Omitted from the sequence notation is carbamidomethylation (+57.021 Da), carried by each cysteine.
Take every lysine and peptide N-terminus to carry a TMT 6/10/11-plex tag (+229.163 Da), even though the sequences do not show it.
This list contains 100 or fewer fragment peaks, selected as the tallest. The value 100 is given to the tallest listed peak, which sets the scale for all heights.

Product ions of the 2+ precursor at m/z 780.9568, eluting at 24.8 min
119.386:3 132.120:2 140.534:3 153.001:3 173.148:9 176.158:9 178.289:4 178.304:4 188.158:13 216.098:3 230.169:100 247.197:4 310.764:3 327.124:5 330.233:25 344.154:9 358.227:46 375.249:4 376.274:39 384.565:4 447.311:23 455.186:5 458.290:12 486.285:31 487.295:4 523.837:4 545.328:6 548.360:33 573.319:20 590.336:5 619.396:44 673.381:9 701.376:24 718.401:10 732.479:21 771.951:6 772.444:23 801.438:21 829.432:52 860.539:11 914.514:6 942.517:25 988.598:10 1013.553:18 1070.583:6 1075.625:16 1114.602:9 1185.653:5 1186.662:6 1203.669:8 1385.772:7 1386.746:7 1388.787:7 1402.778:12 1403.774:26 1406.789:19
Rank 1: QQSQQIATAK
Assignment confidence: confident, 99%
Not ruled out: none found
PTMs: only the fixed ones
Precursor mass error: -3.0 ppm
Intensity explained: 76%
Backbone bonds with an ion: 9 of 9
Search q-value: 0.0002
Interpreted peaks: internal-QS at 216.098, tag ion at 230.169, a1 at 330.233, internal-QSQ at 344.154, b1 at 358.227, y1 at 376.274, y2 at 447.311, a2 at 458.290, b2 at 486.285, y3 at 548.360, b3 at 573.319, y4 at 619.396, a4 at 673.381, b4 at 701.376, y5 at 732.479, prec-18^2+ at 771.951, prec-17^2+ at 772.444, a5 at 801.438, b5 at 829.432, y6 at 860.539, b6 at 942.517, y7 at 988.598, b7 at 1013.553, y8 at 1075.625, b8 at 1114.602, y9-17 at 1186.662

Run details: The study covers Homo sapiens and Mus musculus. Recorded for this sample: method: TMT isobaric labelling, high pH reversed-phase fractionation, nanoLC-MS/MS DDA; fraction: fraction 10. The digesting enzyme was trypsin. The technique used to fragment the peptides was HCD.